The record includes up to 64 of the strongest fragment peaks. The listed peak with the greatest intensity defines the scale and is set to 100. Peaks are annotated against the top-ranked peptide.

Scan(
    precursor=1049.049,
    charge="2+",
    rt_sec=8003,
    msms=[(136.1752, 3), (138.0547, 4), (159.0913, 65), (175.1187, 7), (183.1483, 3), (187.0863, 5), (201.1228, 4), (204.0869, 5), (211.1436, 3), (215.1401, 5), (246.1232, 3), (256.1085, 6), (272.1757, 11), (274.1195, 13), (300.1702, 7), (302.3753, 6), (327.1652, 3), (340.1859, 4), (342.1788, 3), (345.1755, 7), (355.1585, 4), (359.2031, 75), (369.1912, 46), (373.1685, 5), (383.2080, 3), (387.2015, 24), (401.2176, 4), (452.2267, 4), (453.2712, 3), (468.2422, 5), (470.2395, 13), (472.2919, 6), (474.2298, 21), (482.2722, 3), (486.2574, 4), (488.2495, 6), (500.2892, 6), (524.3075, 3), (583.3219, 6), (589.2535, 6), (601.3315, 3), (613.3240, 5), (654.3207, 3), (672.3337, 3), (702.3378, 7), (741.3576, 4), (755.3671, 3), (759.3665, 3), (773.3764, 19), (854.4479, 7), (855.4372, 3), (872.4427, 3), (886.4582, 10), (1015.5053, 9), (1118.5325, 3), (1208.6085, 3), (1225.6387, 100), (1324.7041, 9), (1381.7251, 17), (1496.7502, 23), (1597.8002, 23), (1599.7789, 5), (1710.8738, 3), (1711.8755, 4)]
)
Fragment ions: immonium W at 159.09, y1 at 175.12, internal PI-CO at 183.15, b2 at 201.12, internal PI at 211.14, internal LT at 215.14, internal SW-CO at 246.12, internal SW-H2O at 256.11, internal WL-CO at 272.18, internal SW at 274.12, internal WL at 300.17, internal PIE at 340.19, y3-NH3 at 342.18, y3 at 359.20, b3-H2O at 369.19, internal TN[Deamidated]GV at 373.17, internal WLT-H2O at 383.21, b3 at 387.20, internal WLT at 401.22, internal PIEI at 453.27, a4 at 472.29, y4 at 474.23, b4-H2O at 482.27, internal SWLT at 488.25, b4 at 500.29, internal PIEIA at 524.31, b5-H2O at 583.32, y5 at 589.25, b5 at 601.33, y11(2+) at 613.32, y6 at 702.34, b7-H2O at 755.37, b7 at 773.38, b8-H2O at 854.45, b8-H2O iso1 at 855.44, b8 at 872.44, y8 at 886.46, y9 at 1015.51, y11-NH3 at 1208.61, y11 at 1225.64, b12 at 1324.70, y13 at 1381.73, y14 at 1496.75, y15 at 1597.80, y16 at 1710.87, y16 iso1 at 1711.88
Peptide matches: {"ISWLTN[Deamidated]GVPIEIALDDPSR": 0.99}
PTMs: deamidation on N6; Elemental formula: C94H149N23O31; Calculated monoisotopic mass: 2096.0790 Da; Explained intensity: 88%; Backbone bonds with an ion: 15 of 18; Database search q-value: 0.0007; Precursor neutral mass: 2096.083 Da

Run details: The study covers Mus musculus and Rattus norvegicus. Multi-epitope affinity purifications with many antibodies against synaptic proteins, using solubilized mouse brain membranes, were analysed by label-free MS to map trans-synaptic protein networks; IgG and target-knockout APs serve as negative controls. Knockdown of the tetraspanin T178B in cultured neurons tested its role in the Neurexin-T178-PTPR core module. Conditions of this sample: material: brain membrane fraction; treatment: none (input membranes); method: Q Exactive HF-X, HCD top25. Cleavage enzyme: trypsin. Fragmented using HCD.